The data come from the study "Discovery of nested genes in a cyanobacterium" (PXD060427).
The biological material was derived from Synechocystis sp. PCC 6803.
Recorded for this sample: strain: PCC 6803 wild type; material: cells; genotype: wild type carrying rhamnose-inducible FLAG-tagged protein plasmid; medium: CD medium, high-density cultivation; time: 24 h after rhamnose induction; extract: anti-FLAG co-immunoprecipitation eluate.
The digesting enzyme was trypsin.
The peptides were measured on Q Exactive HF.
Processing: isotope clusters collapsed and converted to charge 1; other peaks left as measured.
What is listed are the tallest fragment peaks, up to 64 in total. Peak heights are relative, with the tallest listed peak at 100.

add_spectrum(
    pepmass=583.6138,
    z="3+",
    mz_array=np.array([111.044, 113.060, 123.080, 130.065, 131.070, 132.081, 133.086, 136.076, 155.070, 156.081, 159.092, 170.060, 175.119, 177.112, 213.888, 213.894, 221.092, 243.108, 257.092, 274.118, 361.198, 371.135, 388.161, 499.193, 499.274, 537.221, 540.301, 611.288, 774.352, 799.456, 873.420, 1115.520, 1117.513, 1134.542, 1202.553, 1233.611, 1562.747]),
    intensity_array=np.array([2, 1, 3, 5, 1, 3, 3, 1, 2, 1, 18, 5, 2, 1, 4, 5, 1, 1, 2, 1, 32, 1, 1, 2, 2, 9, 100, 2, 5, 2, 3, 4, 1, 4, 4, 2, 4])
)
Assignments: 175.119 y1; 361.198 y2; 1134.542 y9; 1233.611 y10; 1562.747 y13; 274.118 b2; 388.161 b3; 1117.513 b10; 371.135 b3-NH3; 499.193 b4-NH3; 136.076 imm Y; 159.092 imm W
Peptide: WSNQVYGAPNRDWR (confidence 99%)
Molecular formula: C78H109N25O22; Calculated monoisotopic mass: 1747.8179 Da; Explained intensity: 29%; Bond coverage: 8 of 13; Source protein: Slr2018 protein (slr2018, P73238); Residues: 754-767; Taxon: Synechocystis sp.